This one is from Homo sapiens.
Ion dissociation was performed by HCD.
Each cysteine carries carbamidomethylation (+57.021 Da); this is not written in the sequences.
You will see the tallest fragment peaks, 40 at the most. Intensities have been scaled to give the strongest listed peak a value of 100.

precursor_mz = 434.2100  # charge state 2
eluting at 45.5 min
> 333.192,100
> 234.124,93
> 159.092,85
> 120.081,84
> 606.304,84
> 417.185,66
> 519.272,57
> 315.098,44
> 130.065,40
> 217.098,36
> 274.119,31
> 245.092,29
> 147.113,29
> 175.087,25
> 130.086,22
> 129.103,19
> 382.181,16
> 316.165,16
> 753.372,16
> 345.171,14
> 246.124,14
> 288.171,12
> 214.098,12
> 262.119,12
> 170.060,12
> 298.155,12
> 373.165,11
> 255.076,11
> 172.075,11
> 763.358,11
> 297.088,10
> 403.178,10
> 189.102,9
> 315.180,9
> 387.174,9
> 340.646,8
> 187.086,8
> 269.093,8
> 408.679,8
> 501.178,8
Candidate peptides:
  NFSWWK, probability 0.99
Mods: none
Calculated mass: 866.4075 Da
Backbone bonds with an ion: 5 of 5
Peak identities:
120.081 → immonium F
129.103 → y1-H2O
130.086 → y1-NH3
147.113 → y1
159.092 → immonium W
234.124 → a2
245.092 → b2-NH3
246.124 → SW-CO internal
262.119 → b2
274.119 → SW internal
315.180 → y2-H2O
316.165 → y2-NH3
333.192 → y2
345.171 → WW-CO internal
373.165 → WW internal
519.272 → y3
606.304 → y4
753.372 → y5